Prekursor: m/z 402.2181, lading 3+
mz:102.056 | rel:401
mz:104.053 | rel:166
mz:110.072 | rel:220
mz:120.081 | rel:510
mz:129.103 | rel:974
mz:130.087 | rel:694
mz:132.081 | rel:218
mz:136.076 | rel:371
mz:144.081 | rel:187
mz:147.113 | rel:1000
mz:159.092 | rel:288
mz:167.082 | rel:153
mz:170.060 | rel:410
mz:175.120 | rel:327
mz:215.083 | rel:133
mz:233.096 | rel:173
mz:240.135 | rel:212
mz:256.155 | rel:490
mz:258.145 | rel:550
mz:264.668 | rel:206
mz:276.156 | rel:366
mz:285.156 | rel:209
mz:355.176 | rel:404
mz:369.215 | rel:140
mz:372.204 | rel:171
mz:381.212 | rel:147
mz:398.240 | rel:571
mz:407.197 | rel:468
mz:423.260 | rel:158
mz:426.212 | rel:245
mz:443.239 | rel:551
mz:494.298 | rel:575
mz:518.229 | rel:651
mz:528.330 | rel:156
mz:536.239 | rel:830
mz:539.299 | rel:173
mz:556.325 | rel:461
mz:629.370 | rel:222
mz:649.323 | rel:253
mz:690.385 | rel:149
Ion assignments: 147.113 is y1 | 276.156 is y2 | 407.197 is y3 | 536.239 is y4 | 649.323 is y5 | 372.204 is b2 | 443.239 is b3 | 556.325 is b4 | 129.103 is y1-18 | 130.087 is y1-17 | 258.145 is y2-18 | 518.229 is y4-18 | 355.176 is b2-17 | 426.212 is b3-17 | 539.299 is b4-17 | 528.330 is a4 | 102.056 is imm. E | 104.053 is imm. M | 159.092 is imm. W
Suggested sequence: WK[Carbamidomethyl]ALIEMEK (confidence 70%)
Precursor neutral mass: 1203.632 Da

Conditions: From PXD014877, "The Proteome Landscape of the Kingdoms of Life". Protease used: trypsin. Run on Q Exactive, fragmented with HCD.